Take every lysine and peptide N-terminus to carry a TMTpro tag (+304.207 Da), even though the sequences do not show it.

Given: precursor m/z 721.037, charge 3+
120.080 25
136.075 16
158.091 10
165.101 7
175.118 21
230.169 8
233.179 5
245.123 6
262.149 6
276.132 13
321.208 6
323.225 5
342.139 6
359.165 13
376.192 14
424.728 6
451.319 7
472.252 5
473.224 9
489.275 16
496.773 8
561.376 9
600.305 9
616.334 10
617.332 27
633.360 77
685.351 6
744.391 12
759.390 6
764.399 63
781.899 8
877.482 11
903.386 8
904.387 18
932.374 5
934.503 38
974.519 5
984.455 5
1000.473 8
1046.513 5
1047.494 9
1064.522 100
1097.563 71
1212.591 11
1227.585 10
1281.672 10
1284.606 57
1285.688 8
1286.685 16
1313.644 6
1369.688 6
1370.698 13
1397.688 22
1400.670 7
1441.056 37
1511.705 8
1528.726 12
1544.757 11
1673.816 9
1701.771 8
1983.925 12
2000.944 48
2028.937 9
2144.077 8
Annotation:
imm F: 120.080
imm Y: 136.075
y1-NH3: 158.091
y1: 175.118
y2-NH3: 245.123
y2: 262.149
int. FQ: 276.132
y3-NH3: 359.165
y3: 376.192
b5++: 424.728
y4-NH3: 472.252
y4: 489.275
y5-NH3: 600.305
b3-NH3: 616.334
y5: 617.332
b3: 633.360
b4-NH3: 744.391
y6: 764.399
y7: 877.482
y8: 934.503
b7-H2O: 1046.513
b7-NH3: 1047.494
b7: 1064.522
y9: 1097.563
y10: 1212.591
b8: 1227.585
b9: 1284.606
y11: 1313.644
a10: 1369.688
b10: 1397.688
y12: 1400.670
y13-NH3: 1511.705
y13: 1528.726
b11: 1544.757
Likeliest peptide: RGDQSTDYGIFQINSR
Reliability: 0.99
Intensity explained: 70%
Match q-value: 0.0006
Protein match: Lysozyme C-2 (Lyz2, P08905)
Protein positions: 65-80
Precursor neutral mass: 2160.089 Da
Order not fixed by the main ion series: R1-D3

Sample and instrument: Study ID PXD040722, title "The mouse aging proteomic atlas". Sample origin: Mus musculus. Experimental condition: strain: C57BL/6J; genotype: wild type; mixed in run: ages 6, 15, 24 and 30 months. Protein cleavage by trypsin. The data come from Orbitrap Fusion Lumos.